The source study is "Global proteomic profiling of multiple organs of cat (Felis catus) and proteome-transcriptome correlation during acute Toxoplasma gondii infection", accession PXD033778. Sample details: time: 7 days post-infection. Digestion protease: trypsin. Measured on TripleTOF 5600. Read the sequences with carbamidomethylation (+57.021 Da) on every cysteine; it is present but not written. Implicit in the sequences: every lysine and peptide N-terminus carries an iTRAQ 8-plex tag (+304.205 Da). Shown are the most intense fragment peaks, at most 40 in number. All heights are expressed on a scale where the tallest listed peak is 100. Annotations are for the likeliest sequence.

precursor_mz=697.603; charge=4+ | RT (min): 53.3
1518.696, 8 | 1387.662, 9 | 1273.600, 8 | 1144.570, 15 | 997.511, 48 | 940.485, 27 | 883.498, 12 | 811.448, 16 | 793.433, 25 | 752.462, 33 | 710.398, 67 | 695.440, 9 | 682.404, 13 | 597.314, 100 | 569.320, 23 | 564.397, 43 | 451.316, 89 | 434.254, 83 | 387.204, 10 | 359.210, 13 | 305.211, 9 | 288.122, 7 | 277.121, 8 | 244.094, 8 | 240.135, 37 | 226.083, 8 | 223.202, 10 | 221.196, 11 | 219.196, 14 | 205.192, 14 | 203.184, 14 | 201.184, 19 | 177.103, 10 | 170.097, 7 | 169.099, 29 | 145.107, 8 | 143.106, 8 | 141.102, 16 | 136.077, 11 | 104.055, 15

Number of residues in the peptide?
It has 19 residues.

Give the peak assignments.
y1 +K = 451.316, y2 +L = 564.397, y3 +M = 695.440, y4 +G = 752.462, y5 +M = 883.498, b1 +E = 434.254, b2 +Y = 597.314, b3 +I = 710.398, b4 +T = 811.448, b5 +E = 940.485, b6 +G = 997.511, b7 +F = 1144.570, b9 +EN = 1387.662, b10 +M = 1518.696, b4-18 = 793.433, a2 = 569.320, a3 = 682.404, int. EN = 244.094, imm(Y) = 136.077, tag ion = 305.211

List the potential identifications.
EYITEGFENMPAAFMGMLK
Probability: 0.99

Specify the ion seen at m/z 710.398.
The signal at m/z 710.398 is annotated b3: the first 3 residues (EYI), charge 1+.

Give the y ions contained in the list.
y1, y2, y3, y4 and y5.

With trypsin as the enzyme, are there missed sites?
No missed cleavages.